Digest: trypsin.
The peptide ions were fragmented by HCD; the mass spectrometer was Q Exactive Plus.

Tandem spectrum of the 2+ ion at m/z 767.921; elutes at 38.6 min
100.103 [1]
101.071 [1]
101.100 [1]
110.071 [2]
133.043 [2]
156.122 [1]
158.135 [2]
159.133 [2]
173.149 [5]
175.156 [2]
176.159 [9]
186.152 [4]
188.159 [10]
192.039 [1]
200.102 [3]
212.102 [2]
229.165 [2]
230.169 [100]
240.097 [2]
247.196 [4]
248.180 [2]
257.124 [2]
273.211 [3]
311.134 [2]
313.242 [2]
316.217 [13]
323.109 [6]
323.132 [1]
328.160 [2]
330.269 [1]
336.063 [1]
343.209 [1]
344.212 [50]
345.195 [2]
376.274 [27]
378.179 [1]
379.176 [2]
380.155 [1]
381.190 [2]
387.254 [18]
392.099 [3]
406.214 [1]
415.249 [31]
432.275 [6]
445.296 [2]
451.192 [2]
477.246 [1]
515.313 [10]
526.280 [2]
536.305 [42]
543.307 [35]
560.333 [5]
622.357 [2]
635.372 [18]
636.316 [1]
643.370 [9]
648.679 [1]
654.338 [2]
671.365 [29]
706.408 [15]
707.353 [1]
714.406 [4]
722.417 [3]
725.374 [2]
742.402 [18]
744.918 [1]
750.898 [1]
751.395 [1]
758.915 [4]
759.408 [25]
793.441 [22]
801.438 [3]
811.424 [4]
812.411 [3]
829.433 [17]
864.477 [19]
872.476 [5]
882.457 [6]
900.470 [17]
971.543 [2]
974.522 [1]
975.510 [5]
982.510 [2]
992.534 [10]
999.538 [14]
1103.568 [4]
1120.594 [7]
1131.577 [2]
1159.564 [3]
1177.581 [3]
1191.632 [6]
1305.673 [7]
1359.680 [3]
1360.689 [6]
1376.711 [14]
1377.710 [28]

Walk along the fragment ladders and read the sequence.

In neutral form, the 2+ precursor at m/z 767.921 has a mass of 1533.827 Da.

The y ions, taken from the C-terminus, build up from water plus a proton (19.018):
y1 376.274: +357.256 = K(+229.16)
y2 536.305: +160.031 = C(+57.02)
y3 635.372: +99.067 = V
y4 706.408: +71.036 = A
y5 793.441: +87.033 = S
y6 864.477: +71.036 = A
y7 992.534: +128.057 = Q
y8 1120.594: +128.060 = Q
y9 1191.632: +71.038 = A
Step from the final y ion to the whole peptide (MH+): 343.20 = N with the terminal +229.16

The b series is read from the N-terminus and starts from a proton (1.007):
b1 344.212: +343.205 = N with the terminal +229.16
b2 415.249: +71.037 = A
b3 543.307: +128.058 = Q
b4 671.365: +128.058 = Q
b5 742.402: +71.037 = A
b6 829.433: +87.031 = S
b7 900.470: +71.037 = A
b8 999.538: +99.068 = V
b9 1159.564: +160.026 = C(+57.02)
MH+ less water exceeds the last b ion by 357.26, corresponding to K(+229.16)

[+229.1629]-NAQQASAVC[+57.0215]K[+229.1629] matches; calculated mass 1533.834 Da.

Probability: 99%
Matched peaks:
376.274	y1
536.305	y2
635.372	y3
706.408	y4
793.441	y5
864.477	y6
992.534	y7
1120.594	y8
1191.632	y9
344.212	b1
415.249	b2
543.307	b3
671.365	b4
742.402	b5
829.433	b6
900.470	b7
999.538	b8
1159.564	b9
974.522	y7-18
975.510	y7-17
1103.568	y8-17
526.280	b3-17
654.338	b4-17
725.374	b5-17
811.424	b6-18
812.411	b6-17
882.457	b7-18
982.510	b8-17
316.217	a1
387.254	a2
515.313	a3
643.370	a4
714.406	a5
801.438	a6
872.476	a7
971.543	a8
1131.577	a9
758.915	prec-18^2
759.408	prec-17^2
200.102	int. AQ
257.124	int. QQ
328.160	int. AQQ
101.071	imm. Q
133.043	imm. C(cam)
230.169	tag ion